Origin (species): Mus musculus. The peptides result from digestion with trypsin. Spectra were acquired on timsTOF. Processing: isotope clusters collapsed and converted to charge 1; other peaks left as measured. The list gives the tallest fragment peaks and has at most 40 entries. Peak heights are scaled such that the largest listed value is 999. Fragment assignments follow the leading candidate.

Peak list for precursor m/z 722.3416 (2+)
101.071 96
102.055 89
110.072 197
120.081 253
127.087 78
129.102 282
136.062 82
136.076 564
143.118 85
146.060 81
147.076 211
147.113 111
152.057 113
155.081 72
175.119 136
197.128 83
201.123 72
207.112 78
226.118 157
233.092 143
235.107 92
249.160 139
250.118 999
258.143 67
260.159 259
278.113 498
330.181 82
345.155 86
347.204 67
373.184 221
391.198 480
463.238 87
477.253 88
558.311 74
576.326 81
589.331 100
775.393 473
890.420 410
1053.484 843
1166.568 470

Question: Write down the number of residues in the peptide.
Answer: 12 residues.

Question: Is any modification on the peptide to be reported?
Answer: No, none.

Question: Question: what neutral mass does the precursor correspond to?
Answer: 1442.669 Da [(m/z − 1.00728) × 2].

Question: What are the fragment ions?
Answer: 175.119 [y1], 347.204 [y3], 589.331 [y5], 775.393 [y7], 890.420 [y8], 1053.484 [y9], 1166.568 [y10], 278.113 [b2], 391.198 [b3], 373.184 [b3-H2O], 250.118 [a2], 102.055 [imm. E], 136.076 [imm. Y]

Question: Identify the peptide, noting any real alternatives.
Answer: NYLYDGEEIATR (firm)

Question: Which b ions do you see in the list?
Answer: b2 and b3.

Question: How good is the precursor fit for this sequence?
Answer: Error +0.6 ppm vs. calculated m/z 722.3412.